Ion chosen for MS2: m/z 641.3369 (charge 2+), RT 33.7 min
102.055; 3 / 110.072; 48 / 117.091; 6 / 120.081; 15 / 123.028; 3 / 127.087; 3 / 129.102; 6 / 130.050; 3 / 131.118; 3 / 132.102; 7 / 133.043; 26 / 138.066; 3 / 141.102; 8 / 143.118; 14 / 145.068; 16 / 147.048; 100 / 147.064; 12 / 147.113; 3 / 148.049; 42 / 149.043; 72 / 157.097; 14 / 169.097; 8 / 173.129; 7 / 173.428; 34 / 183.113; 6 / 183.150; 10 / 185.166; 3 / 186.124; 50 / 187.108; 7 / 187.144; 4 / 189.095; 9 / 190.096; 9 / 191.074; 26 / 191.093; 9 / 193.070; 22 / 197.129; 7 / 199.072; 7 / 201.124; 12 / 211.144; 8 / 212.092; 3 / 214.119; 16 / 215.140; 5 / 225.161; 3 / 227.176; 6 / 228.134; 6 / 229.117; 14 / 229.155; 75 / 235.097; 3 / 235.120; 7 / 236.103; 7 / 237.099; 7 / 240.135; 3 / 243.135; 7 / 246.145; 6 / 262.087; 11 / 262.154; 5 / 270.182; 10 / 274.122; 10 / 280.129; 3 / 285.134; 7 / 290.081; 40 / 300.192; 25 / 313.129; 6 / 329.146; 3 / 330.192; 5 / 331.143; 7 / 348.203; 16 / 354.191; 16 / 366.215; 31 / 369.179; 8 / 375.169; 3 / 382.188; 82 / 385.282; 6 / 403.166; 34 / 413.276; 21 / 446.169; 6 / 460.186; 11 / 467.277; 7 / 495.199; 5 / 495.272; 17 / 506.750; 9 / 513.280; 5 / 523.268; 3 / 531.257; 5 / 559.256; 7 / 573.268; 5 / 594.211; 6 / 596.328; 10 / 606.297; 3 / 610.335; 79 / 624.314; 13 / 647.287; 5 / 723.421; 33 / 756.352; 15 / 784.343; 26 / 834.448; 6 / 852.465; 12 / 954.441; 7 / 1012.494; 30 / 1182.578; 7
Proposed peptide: VGIC(cam)ELPFHPI, secure
Modifications: carbamidomethylation on C4
Calculated mass: 1280.6587 Da
Share of listed intensity explained: 40%
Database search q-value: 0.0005
Measured neutral mass: 1280.659 Da
Specificity: one end was not made by the enzyme
Fragment matches:
102.055 → imm. E
110.072 → imm. H
120.081 → imm. F
129.102 → a2
132.102 → y1
133.043 → imm. C(cam)
157.097 → b2
211.144 → y2-H2O
229.155 → y2
270.182 → b3
331.143 → internal GIC(cam)
348.203 → y3-H2O
366.215 → y3
382.188 → internal PFH
403.166 → internal IC(cam)E
460.186 → internal GIC(cam)E
495.272 → y4-H2O
506.750 → y8^2
513.280 → y4
531.257 → a5
559.256 → b5
610.335 → y5
723.421 → y6
834.448 → y7-H2O
852.465 → y7
1012.494 → y8

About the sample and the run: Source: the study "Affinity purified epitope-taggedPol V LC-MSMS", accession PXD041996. organism=Arabidopsis thaliana. Conditions of this sample: strain: T87 cell line; material: cultured cells; genotype: stably expressing 3xFLAG-10xHis-NRPE1 and GFP; extract: anti-FLAG affinity purified Pol V complex; medium: JPL3 medium. The protease here was trypsin. Fragmentation: HCD; instrument: Q Exactive.